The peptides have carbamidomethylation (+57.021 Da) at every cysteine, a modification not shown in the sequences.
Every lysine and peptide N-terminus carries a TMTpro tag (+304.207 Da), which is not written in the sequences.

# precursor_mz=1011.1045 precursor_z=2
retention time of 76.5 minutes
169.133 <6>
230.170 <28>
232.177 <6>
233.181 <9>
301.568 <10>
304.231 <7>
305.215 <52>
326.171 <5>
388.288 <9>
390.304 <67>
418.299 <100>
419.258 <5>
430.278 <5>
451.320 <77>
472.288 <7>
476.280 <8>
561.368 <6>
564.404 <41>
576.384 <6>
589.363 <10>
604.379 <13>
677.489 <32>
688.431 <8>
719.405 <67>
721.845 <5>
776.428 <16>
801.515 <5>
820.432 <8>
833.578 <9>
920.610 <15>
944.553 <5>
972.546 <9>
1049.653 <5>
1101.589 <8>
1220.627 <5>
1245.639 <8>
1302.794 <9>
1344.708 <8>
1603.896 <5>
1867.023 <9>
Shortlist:
1. IWDGPVESGVLLK [99%]
Mods: only the fixed ones
Calculated mass: 2020.1854 Da
Intensity explained: 78%
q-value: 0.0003
Protein match: CUB and Sushi multiple domains 2 (Csmd2, A0ABK0LJ80)
Organism: Rattus norvegicus
Order not shown by the fragments: P5-V6
Interpreted peaks: {"418.30": "b1", "451.32": "y1", "390.30": "a1", "719.41": "b3", "305.22": "whole tag", "564.40": "y2", "677.49": "y3", "776.43": "b4", "920.61": "y6", "604.38": "b2", "833.58": "y5", "972.55": "b6", "1302.79": "y10", "1101.59": "b7", "1245.64": "b9", "1344.71": "b10", "576.38": "a2", "944.55": "a6", "1603.90": "y12", "1049.65": "y7", "326.17": "int(PVE)"}

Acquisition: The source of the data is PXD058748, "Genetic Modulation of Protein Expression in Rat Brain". Species of origin: Rattus norvegicus. Recorded for this sample: material: whole brain. Proteins were cut into peptides with trypsin. Instrument: Orbitrap Fusion; fragmentation: HCD.